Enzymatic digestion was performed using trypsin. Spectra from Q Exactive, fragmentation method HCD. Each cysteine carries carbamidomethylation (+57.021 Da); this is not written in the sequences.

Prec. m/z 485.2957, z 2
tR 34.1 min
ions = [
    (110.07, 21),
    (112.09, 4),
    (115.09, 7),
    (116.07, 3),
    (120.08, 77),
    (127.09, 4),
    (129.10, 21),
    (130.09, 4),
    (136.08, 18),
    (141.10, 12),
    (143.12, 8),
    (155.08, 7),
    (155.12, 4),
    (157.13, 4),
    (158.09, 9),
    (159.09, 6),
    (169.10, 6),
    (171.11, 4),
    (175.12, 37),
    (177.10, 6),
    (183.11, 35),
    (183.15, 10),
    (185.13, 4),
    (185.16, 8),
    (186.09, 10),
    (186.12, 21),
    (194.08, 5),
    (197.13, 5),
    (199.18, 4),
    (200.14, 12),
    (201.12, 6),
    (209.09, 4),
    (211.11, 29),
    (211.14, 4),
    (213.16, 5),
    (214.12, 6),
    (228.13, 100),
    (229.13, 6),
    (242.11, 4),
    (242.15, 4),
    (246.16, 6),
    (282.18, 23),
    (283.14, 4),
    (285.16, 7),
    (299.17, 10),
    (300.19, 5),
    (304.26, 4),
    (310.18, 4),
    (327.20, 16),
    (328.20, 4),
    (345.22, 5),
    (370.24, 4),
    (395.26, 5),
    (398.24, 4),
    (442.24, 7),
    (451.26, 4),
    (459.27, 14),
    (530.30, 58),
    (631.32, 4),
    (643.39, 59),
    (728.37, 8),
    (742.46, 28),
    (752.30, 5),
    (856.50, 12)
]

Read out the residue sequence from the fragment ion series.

The precursor has m/z 485.2957 and charge 2+, which gives a neutral mass of 968.577 Da.

y ions, from the C-terminus, starting at water plus a proton (19.018):
y1 175.12: +156.10 = R
y2 246.16: +71.04 = A
y3 345.22: +99.06 = V
y4 459.27: +114.05 = N
y5 530.30: +71.03 = A
y6 643.39: +113.09 = L/I
y7 742.46: +99.07 = V
y8 856.50: +114.04 = N
From the last y ion up to MH+: 113.08 = L/I

Reading the b ions from the N-terminus, with a proton (1.007) as the start:
b2 228.13: +227.12 = possibly A + R, or L/I + N, or Q + V (order not shown)
b3 327.20: +99.07 = V

The assignment is LNVLANVAR, and calculation gives its mass as 968.577 Da. The ladders do not distinguish L from I.

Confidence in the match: very strong
Assigned peaks:
m/z 175.12: y1
m/z 246.16: y2
m/z 345.22: y3
m/z 459.27: y4
m/z 530.30: y5
m/z 643.39: y6
m/z 742.46: y7
m/z 856.50: y8
m/z 228.13: b2
m/z 327.20: b3
m/z 158.09: y1-NH3
m/z 229.13: y2-NH3
m/z 328.20: y3-NH3
m/z 442.24: y4-NH3
m/z 211.11: b2-NH3
m/z 310.18: b3-NH3
m/z 200.14: a2
m/z 143.12: int. VA-CO
m/z 157.13: int. LA-CO
m/z 171.11: int. VA
m/z 185.13: int. LA
m/z 185.16: int. VL-CO
m/z 186.09: int. AN
m/z 186.12: int. NV-CO
m/z 213.16: int. VL
m/z 214.12: int. NV
m/z 285.16: int. ANV
m/z 299.17: int. LAN
m/z 398.24: int. NVLA
m/z 112.09: immonium R-NH3